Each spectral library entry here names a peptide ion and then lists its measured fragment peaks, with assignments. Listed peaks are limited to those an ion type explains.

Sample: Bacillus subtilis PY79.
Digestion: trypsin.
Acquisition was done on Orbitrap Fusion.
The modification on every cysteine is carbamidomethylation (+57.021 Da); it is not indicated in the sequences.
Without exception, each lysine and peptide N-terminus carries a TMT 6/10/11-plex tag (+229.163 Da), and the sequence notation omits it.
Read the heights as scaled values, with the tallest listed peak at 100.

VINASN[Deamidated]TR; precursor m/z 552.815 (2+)
{"mz": 112.09, "i": 1} R-NH3 immonium
{"mz": 158.09, "i": 5} y1-NH3
{"mz": 175.12, "i": 12} y1
{"mz": 230.17, "i": 27} cleaved tag
{"mz": 258.16, "i": 2} y2-H2O
{"mz": 259.14, "i": 6} y2-NH3
{"mz": 276.17, "i": 100} y2
{"mz": 301.24, "i": 10} a1
{"mz": 329.24, "i": 20} b1
{"mz": 373.18, "i": 3} y3-H2O
{"mz": 374.17, "i": 1} y3-NH3
{"mz": 391.20, "i": 3} y3
{"mz": 414.33, "i": 2} a2
{"mz": 442.32, "i": 11} b2
{"mz": 543.81, "i": 2} p-H2O^2
{"mz": 556.37, "i": 13} b3
{"mz": 599.41, "i": 3} a4
{"mz": 627.41, "i": 8} b4
{"mz": 663.31, "i": 1} y6
{"mz": 686.44, "i": 3} a5
{"mz": 714.44, "i": 7} b5
{"mz": 776.39, "i": 3} y7
{"mz": 811.45, "i": 3} b6-H2O
{"mz": 812.44, "i": 2} b6-NH3
{"mz": 829.46, "i": 41} b6
{"mz": 1104.62, "i": 28} p
ID confidence: confident

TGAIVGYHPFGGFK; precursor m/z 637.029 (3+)
{"mz": 110.07, "i": 67} H immonium
{"mz": 120.08, "i": 13} F immonium
{"mz": 136.08, "i": 22} Y immonium
{"mz": 217.13, "i": 18} PF-CO internal
{"mz": 230.17, "i": 40} cleaved tag
{"mz": 235.12, "i": 6} HP internal
{"mz": 245.13, "i": 5} PF internal
{"mz": 262.12, "i": 2} FGG internal
{"mz": 302.15, "i": 3} PFG internal
{"mz": 303.22, "i": 2} a1
{"mz": 331.22, "i": 5} b1
{"mz": 359.17, "i": 2} PFGG internal
{"mz": 376.28, "i": 28} y1
{"mz": 388.24, "i": 5} b2
{"mz": 431.28, "i": 10} a3
{"mz": 459.28, "i": 43} b3
{"mz": 523.35, "i": 9} y2
{"mz": 544.37, "i": 15} a4
{"mz": 572.36, "i": 61} b4
{"mz": 580.37, "i": 15} y3
{"mz": 643.44, "i": 5} a5
{"mz": 671.43, "i": 35} b5
{"mz": 700.46, "i": 2} a6
{"mz": 728.45, "i": 100} b6
{"mz": 784.46, "i": 44} y5
{"mz": 863.52, "i": 47} a7
{"mz": 881.51, "i": 65} y6
{"mz": 891.52, "i": 42} b7
{"mz": 1000.58, "i": 12} a8
{"mz": 1028.58, "i": 6} b8
{"mz": 1125.62, "i": 2} b9
ID confidence: confident